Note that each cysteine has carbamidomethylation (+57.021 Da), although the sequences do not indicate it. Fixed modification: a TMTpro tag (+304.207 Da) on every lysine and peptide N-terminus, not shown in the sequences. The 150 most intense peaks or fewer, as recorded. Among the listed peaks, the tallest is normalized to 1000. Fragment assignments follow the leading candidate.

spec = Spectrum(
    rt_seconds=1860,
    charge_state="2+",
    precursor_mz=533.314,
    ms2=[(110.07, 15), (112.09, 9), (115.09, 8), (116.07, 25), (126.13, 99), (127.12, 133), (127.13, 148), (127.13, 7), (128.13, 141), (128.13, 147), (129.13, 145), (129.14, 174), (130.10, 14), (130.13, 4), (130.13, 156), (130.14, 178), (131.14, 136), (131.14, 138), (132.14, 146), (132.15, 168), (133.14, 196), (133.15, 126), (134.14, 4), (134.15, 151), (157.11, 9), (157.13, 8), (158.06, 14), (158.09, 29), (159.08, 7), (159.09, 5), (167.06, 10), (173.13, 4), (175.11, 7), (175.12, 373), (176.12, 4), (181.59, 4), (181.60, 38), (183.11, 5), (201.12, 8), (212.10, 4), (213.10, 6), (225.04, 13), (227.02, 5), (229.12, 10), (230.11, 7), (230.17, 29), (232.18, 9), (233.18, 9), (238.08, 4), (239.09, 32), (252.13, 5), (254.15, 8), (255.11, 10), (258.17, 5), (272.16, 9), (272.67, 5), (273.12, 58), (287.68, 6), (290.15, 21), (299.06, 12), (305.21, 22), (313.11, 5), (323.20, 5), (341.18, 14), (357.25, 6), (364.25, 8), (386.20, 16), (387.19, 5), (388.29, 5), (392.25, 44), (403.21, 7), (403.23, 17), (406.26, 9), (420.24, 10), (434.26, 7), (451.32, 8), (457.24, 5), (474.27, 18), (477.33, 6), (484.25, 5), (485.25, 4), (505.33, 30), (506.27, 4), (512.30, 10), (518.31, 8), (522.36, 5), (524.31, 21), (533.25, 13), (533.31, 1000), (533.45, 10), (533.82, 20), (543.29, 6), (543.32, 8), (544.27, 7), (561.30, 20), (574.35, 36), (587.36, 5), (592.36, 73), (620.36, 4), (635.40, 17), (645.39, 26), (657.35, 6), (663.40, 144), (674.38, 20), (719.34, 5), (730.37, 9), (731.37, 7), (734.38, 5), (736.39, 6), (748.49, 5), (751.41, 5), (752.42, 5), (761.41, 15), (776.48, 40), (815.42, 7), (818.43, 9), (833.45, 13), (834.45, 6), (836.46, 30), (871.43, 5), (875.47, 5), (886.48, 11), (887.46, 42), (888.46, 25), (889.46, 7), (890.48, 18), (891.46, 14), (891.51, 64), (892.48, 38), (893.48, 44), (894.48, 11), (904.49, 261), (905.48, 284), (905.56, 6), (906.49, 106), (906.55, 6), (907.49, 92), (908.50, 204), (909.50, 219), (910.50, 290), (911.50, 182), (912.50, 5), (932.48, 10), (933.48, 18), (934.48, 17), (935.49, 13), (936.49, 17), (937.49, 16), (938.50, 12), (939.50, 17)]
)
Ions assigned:
| m/z | ion |
|---|---|
| 175.12 | y1 +R |
| 290.15 | y2 +D |
| 403.23 | y3 +I |
| 474.27 | y4 +A |
| 561.30 | y5 +S |
| 674.38 | y6 +L |
| 392.25 | b1 +S |
| 505.33 | b2 +L |
| 592.36 | b3 +S |
| 663.40 | b4 +A |
| 776.48 | b5 +I |
| 891.51 | b6 +D |
| 157.11 | y1-18 |
| 158.09 | y1-17 |
| 273.12 | y2-17 |
| 386.20 | y3-17 |
| 457.24 | y4-17 |
| 543.29 | y5-18 |
| 544.27 | y5-17 |
| 657.35 | y6-17 |
| 574.35 | b3-18 |
| 645.39 | b4-18 |
| 364.25 | a1 |
| 477.33 | a2 |
| 635.40 | a4 |
| 748.49 | a5 |
| 524.31 | precursor-18^2 |
| 533.31 | precursor^2 |
| 254.15 | internal LSA-18 |
| 272.16 | internal LSA |
| 387.19 | internal SAID |
| 112.09 | Imm-R-17 |
| 305.21 | whole tag |
| 126.13 | reporter |
| 127.12 | reporter |
| 127.13 | reporter |
| 127.13 | reporter |
| 128.13 | reporter |
| 128.13 | reporter |
| 129.13 | reporter |
| 129.14 | reporter |
| 130.13 | reporter |
| 130.13 | reporter |
| 130.14 | reporter |
| 131.14 | reporter |
| 131.14 | reporter |
| 132.14 | reporter |
| 132.15 | reporter |
| 133.14 | reporter |
| 133.15 | reporter |
| 134.14 | reporter |
| 134.15 | reporter |
| 176.12 | y1+i |
| 533.82 | precursor^2+i |
Ranked matches: {"SLSAIDR": 0.99}
Modified residues: only the fixed ones; Theoretical neutral mass: 1064.6151 Da; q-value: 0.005; From protein: Apoptosis-inducing factor 1, mitochondrial (Aifm1, Q9Z0X1); Protein positions: 265-271; Precursor neutral mass: 1064.613 Da; Residues whose order the peaks leave open: none

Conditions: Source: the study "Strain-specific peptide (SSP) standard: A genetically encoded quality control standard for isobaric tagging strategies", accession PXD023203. Derived from Mus musculus. Conditions of this sample: material: liver; mixed channels: liver from 8 mouse strains (129S1/SvImJ, A/J, C57BL/6J, CAST/EiJ, NOD/ShiLtJ, NZO/HlLtJ, PWK/PhJ, WSB/EiJ). Cleavage enzyme: trypsin. MS2 spectra: HCD, acquired on Orbitrap Eclipse.